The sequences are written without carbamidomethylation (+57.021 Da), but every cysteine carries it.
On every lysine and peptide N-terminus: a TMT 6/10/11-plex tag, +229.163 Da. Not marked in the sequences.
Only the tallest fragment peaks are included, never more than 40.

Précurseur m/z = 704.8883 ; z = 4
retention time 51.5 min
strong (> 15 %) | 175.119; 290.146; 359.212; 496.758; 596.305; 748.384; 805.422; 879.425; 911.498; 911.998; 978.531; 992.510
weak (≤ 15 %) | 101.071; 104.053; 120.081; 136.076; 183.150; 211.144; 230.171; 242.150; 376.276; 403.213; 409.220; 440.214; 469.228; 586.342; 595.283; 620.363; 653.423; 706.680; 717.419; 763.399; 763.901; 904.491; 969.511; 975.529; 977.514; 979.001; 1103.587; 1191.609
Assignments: 376.276 y1 +K | 620.363 y3 +PM[Oxidation] | 717.419 y4 +P | 359.212 y4 2+ | 653.423 y4-CH4SO | 101.071 imm(Q) | 104.053 imm(M) | 136.076 imm(Y) | 230.171 cleaved tag
Peptide matches:
1. TYLVSGQPLEEIITYYPPM[Oxidation]K | 60%
Neutral mass: 2815.524 Da

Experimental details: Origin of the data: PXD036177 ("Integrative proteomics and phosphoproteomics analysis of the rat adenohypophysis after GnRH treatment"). The sample was prepared from Rattus norvegicus. Sample conditions: material: adenohypophysis; multiplexed conditions: negative control and GnRH (gonadorelin) treated. The proteins were cleaved with trypsin. Spectra were acquired by HCD fragmentation; the instrument was Q Exactive HF.